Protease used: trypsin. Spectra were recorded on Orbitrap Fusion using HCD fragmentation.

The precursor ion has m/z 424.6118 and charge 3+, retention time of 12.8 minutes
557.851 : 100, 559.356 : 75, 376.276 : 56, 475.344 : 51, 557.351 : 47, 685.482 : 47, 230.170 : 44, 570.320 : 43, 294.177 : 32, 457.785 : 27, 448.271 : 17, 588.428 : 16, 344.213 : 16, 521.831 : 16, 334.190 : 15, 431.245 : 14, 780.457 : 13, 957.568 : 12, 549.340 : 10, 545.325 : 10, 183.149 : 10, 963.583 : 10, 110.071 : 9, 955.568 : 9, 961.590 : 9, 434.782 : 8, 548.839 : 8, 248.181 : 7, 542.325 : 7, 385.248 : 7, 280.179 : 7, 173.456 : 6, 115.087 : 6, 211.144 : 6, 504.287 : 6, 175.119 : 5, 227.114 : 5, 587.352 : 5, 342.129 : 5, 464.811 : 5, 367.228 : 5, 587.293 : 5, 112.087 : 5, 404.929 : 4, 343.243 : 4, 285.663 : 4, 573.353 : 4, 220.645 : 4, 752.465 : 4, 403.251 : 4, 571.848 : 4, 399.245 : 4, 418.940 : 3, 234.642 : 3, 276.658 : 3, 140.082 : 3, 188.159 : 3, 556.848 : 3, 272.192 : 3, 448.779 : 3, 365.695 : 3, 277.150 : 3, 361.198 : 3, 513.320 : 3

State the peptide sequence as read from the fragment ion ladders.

The precursor ion (m/z 424.6118, charge 3+) has a neutral mass of 1270.814 Da.

y ions in order from the C-terminus, measured from water plus a proton (19.018):
y1 376.276: +357.258 = K(+229.16)
y2 475.344: +99.068 = V
y3 588.428: +113.084 = L/I
y4 685.482: +97.054 = P
From: last y ion; to: whole peptide (MH+); difference: 586.34 = an unassigned stretch

The b ions, taken from the N-terminus, build up from a proton (1.007):
b1 344.213: +343.206 = N with the terminal +229.16
b2 431.245: +87.032 = S
b3 587.352: +156.107 = R

The matched peptide is [TMT6plex]-NSRPLVK[TMT6plex], calculated mass 1270.813 Da. Telling L from I takes more than these masses.

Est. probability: 99%
Fragment matches:
  112.087 imm. R-NH3
  183.149 int. PL-CO
  211.144 int. PL
  230.170 whole tag
  285.663 b3-NH3^2
  294.177 b3^2
  334.190 b4-NH3^2
  343.243 y4^2
  344.213 b1
  376.276 y1
  399.245 b5^2
  403.251 a2
  418.940 prec-NH3^3
  431.245 b2
  448.779 b6^2
  464.811 y6^2
  475.344 y2
  559.356 a3
  570.320 b3-NH3
  587.352 b3
  588.428 y3
  685.482 y4
  780.457 b5-NH3